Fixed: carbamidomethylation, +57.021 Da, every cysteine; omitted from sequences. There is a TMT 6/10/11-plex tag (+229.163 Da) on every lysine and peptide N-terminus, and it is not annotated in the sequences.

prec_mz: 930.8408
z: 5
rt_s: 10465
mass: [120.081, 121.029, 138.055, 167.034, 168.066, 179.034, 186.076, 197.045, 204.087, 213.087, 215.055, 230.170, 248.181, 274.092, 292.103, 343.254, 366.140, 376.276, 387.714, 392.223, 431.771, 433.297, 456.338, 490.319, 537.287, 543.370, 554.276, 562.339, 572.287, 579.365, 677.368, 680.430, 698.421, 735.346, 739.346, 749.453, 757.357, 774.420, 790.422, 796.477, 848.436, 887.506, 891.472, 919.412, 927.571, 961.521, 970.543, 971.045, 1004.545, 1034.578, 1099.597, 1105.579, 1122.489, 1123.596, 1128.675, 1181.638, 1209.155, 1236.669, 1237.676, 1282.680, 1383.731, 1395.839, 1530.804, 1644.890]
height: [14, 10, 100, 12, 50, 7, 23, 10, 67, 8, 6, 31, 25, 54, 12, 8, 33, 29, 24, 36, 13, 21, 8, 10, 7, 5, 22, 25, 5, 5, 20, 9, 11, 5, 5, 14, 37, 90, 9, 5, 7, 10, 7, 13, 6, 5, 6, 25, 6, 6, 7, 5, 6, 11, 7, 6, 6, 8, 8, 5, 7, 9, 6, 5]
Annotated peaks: {"y1+ +K": 376.28, "y2+ +G": 433.30, "y3+ +E": 562.34, "y4+ +D": 677.37, "y5+ +P": 774.42, "y5++": 387.71, "y6+ +L": 887.51, "y7+ +F": 1034.58, "y8+ +F": 1181.64, "oxonium HexNAc fragment": 138.06, "oxonium HexNAc-2H2O": 168.07, "oxonium HexNAc-H2O": 186.08, "oxonium HexNAc": 204.09, "oxonium NeuAc-H2O": 274.09, "oxonium NeuAc": 292.10, "oxonium HexHexNAc": 366.14, "Y1++": 1209.16, "Y2+Fuc++": 1383.73, "int PD": 213.09, "immonium F": 120.08, "cleaved tag": 230.17}
Best match: YLGNATAIFFLPDEGK plus an N-glycan near 2434 Da; its composition is open, taking the precursor as the M+2 isotope peak
Match confidence: 0.90
Alternatives: none

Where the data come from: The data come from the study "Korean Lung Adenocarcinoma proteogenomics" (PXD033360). The sample under study is from Homo sapiens. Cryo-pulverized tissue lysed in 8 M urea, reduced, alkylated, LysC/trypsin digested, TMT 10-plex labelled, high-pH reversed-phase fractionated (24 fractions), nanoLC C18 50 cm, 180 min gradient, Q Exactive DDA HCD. Recorded for this sample: material: lung tissue; clinical group: never-smoker lung adenocarcinoma without EGFR or ALK alteration; extract: tryptic peptides, high-pH reversed-phase fraction, global proteome; fraction: 4. For digestion, trypsin was used. MS instrument: Q Exactive | fragmentation: HCD.